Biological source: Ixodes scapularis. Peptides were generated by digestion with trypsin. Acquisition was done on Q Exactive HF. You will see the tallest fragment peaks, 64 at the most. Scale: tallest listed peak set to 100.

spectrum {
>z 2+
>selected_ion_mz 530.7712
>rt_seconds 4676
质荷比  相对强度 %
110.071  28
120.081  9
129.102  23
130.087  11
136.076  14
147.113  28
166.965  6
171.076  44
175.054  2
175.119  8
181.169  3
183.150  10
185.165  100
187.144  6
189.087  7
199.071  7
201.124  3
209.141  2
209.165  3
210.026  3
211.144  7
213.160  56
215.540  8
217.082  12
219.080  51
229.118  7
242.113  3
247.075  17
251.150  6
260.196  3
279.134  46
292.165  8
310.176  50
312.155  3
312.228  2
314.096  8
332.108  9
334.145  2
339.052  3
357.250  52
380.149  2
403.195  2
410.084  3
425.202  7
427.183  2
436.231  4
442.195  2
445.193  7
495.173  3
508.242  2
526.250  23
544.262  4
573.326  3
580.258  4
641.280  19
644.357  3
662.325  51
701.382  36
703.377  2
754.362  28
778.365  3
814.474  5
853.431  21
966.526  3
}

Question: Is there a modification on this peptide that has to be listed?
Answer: None.

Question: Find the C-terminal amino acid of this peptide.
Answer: K = lysine.

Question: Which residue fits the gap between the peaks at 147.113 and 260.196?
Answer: The step is 113.083; leucine or isoleucine (L/I) has residue mass 113.084 and matches it.

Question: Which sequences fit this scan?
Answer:
1) DMIGATDPLK, secure

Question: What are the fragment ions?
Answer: {"y1": 147.113, "y2": 260.196, "y3": 357.250, "y5": 573.326, "y6": 644.357, "y7": 701.382, "y8": 814.474, "b2": 247.075, "y1-H2O": 129.102, "y1-NH3": 130.087, "a2": 219.080}

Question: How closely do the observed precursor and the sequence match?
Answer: Against the calculated m/z of 530.7708, the error is +0.8 ppm.

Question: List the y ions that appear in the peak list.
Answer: y1, y2, y3, y5, y6, y7 and y8.

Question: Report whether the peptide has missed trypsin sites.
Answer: No, none.